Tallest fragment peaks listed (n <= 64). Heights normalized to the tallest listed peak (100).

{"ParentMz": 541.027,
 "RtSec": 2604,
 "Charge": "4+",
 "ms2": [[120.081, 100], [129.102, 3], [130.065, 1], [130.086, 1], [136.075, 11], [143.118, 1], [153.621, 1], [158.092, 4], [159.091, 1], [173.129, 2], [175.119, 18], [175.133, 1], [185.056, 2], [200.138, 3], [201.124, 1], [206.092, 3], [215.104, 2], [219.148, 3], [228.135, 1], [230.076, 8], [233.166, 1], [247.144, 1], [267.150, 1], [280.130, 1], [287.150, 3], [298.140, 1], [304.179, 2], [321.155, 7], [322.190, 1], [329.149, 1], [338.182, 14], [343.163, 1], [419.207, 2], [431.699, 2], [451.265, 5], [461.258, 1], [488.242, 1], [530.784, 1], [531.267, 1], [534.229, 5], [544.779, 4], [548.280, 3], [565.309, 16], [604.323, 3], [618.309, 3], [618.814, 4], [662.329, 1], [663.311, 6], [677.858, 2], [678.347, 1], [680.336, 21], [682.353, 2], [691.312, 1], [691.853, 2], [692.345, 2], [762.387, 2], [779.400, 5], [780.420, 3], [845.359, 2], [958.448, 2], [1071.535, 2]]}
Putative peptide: FRDDGRDILFFVDNIYR (0.99)
Intensity explained: 86% | Backbone bonds with an ion: 13 of 16 | Stretches of unproven order: F1-R2, G5-D7
Identified fragments: imm F (120.081); imm Y (136.075); y1-NH3 (158.092); y1 (175.119); int(NI-CO) (200.138); int(VD) (215.104); int(FV-CO) (219.148); int(NI) (228.135); int(DN) (230.076); int(FV) (247.144); b2-NH3 (287.150); b2 (304.179); y2-NH3 (321.155); y2 (338.182); int(DNI) (343.163); b3 (419.207); b7^2 (431.699); y3 (451.265); b8^2 (488.242); b4 (534.229); b9^2 (544.779); y4-NH3 (548.280); y4 (565.309); b10^2 (618.309); b10^2 isotope (618.814); y5-H2O (662.329); y5-NH3 (663.311); y5 (680.336); b11^2 (691.853); y6-NH3 (762.387); y6 (779.400); b7-NH3 (845.359); b8-NH3 (958.448); b9-NH3 (1071.535)

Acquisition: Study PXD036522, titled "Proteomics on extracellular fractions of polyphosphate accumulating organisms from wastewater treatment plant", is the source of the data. Experimental condition: organism: polyphosphate accumulating organism enrichment (Ca. Accumulibacter, Dechloromonas); material: extracellular polymeric substances of enrichment biomass; treatment: 13C-acetate labelling; medium: mineral medium with acetate and yeast extract; setting: anaerobic-aerobic sequencing batch reactor, end of aerobic phase; extract: alkaline EPS extraction (0.1 M NaOH, 80 °C). enzyme=trypsin. Mass spectrometer: Q Exactive. Fragmentation method: HCD.